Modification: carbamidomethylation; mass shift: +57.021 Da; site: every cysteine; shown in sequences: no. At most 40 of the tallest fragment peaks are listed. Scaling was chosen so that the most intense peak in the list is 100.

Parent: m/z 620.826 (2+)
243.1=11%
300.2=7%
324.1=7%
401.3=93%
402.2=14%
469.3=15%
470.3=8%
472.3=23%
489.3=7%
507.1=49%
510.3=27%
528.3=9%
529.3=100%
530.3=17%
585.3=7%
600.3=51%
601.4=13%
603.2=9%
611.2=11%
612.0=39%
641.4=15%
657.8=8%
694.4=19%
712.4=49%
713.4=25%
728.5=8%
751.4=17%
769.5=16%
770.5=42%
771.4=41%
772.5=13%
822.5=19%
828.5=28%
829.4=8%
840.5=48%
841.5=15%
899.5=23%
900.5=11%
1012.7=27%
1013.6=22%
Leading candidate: EVLADLAGAPER (0.99)
Mods: none
Molecular formula: C53H89N15O19
Calculated monoisotopic mass: 1239.6459 Da
Identified fragments: 324.1: b3-H2O, 401.3: y3, 402.2: y3 isotope, 472.3: y4, 507.1: y10++, 510.3: b5-H2O, 528.3: b5, 529.3: y5, 530.3: y5 isotope, 600.3: y6, 601.4: y6 isotope, 612.0: precursor-H2O++, 641.4: b6, 694.4: b7-H2O, 712.4: b7, 713.4: y7, 751.4: b8-H2O, 769.5: b8, 822.5: b9-H2O, 828.5: y8, 829.4: y8 isotope, 840.5: b9, 841.5: b9 isotope, 899.5: y9, 900.5: y9 isotope, 1012.7: y10, 1013.6: y10 isotope

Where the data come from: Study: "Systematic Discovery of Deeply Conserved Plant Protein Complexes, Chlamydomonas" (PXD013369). Derived from Chlamydomonas reinhardtii. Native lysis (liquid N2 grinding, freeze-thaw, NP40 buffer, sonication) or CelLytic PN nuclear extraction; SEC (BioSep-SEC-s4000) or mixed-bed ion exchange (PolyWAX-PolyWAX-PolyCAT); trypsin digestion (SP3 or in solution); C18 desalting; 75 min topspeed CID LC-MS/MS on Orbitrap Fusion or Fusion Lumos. Experimental condition: run type: fraction series; strain: UTEX 2337 (cell wall-less); material: whole cells; extract: nuclear extract (CelLytic PN kit); method: size exclusion fractionation (BioSep-SEC-s4000), Orbitrap Fusion; fraction: 34. Proteolytic enzyme: trypsin. Fragment tolerance: 0.5 m/z.